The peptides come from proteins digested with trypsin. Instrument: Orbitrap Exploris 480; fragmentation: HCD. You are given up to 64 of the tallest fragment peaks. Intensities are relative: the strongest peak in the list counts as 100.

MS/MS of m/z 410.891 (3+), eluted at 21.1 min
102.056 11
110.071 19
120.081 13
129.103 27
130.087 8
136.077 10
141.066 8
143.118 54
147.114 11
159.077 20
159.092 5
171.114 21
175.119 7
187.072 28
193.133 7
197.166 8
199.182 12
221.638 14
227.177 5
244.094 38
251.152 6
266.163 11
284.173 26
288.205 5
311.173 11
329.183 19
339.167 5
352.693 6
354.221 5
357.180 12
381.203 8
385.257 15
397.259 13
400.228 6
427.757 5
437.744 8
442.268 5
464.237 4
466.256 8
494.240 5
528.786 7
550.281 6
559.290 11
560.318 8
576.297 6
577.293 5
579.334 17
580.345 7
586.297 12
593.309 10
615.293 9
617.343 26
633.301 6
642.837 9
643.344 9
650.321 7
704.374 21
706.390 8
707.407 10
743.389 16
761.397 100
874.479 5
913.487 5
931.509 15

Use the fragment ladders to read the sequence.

In neutral form, the 3+ precursor at m/z 410.891 has a mass of 1229.651 Da.

y ions read from the C-terminal end; the starting point is water plus a proton (19.018):
y1 147.114: +128.096 = K
y2 284.173: +137.059 = H
y3 397.259: +113.086 = L/I
y4 560.318: +163.059 = Y
y5 617.343: +57.025 = G
y6 704.374: +87.031 = S
y7 761.397: +57.023 = G
y8 874.479: +113.082 = L/I
y9 931.509: +57.030 = G
From: last y ion; to: whole peptide (MH+); difference: 299.15 = a mass that would fit L/I + W

b ions read from the N-terminal end; the starting point is a proton (1.007):
b2 171.114: +170.107 = a mass that would fit A + V, or G + L/I
b ion 357.180: +186.066 = a mass that would fit W, or A + D, or E + G

b 171.114 plus y 931.509 differs from the neutral mass plus two protons by 129.04 = E

Result: [gap 170.107]EGLGSGYLHK, incomplete where a mass is shown. Leu and Ile weigh the same, so both are written L.

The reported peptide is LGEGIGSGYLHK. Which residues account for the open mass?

LG accounts for the 170.107 gap (calc. 170.106).
Total: 1229.640 Da calculated, 1229.651 Da from the precursor.

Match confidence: 0.99
Ion assignments: 102.056 (immonium E), 110.071 (immonium H), 129.103 (y1-H2O), 130.087 (y1-NH3), 136.077 (immonium Y), 143.118 (a2), 147.114 (y1), 159.077 (GE-CO internal), 171.114 (b2), 187.072 (GE internal), 244.094 (GEG internal), 251.152 (LH internal), 266.163 (y2-H2O), 284.173 (y2), 311.173 (y9³⁺), 329.183 (a4), 339.167 (b4-H2O), 352.693 (y6²⁺), 357.180 (b4), 381.203 (y7²⁺), 397.259 (y3), 437.744 (y8²⁺), 466.256 (y9²⁺), 550.281 (y11-H2O²⁺), 559.290 (y11²⁺), 560.318 (y4), 617.343 (y5), 704.374 (y6), 743.389 (y7-H2O), 761.397 (y7), 874.479 (y8), 913.487 (y9-H2O), 931.509 (y9)